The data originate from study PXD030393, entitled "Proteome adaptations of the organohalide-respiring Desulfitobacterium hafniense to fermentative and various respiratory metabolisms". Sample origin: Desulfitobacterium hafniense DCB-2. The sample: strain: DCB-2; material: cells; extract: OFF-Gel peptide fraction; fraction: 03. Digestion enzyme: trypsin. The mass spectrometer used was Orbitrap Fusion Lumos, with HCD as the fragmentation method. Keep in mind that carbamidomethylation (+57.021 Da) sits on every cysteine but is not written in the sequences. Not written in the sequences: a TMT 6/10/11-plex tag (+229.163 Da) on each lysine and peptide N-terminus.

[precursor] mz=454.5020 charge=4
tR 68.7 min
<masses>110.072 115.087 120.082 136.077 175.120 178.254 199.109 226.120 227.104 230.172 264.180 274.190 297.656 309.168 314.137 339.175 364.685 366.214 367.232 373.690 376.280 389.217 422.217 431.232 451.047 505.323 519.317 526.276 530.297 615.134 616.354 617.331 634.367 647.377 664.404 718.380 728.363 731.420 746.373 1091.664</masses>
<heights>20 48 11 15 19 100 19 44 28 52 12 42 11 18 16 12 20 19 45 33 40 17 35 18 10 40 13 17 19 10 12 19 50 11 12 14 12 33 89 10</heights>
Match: HYSEPQLPEEK
Confidence in the match: almost certain
PTMs: only the fixed ones
Precursor mass error: +9.5 ppm
Share of listed intensity explained: 65%
Bonds covered: 9 of 10
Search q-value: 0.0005
Neutral mass: 1813.979 Da
Termini: one end was not made by the enzyme
Fragment matches:
imm(H) 110.072
imm(Y) 136.077
internal EP-CO 199.109
internal PQ 226.120
internal EP 227.104
tag ion 230.172
b3 2+ 309.168
internal SEP 314.137
b4-H2O 2+ 364.685
y4 2+ 366.214
b1 367.232
b4 2+ 373.690
y1 376.280
b5 2+ 422.217
y2 505.323
b2 530.297
y3-H2O 616.354
b3 617.331
y3 634.367
a4 718.380
b4-H2O 728.363
y4 731.420
b4 746.373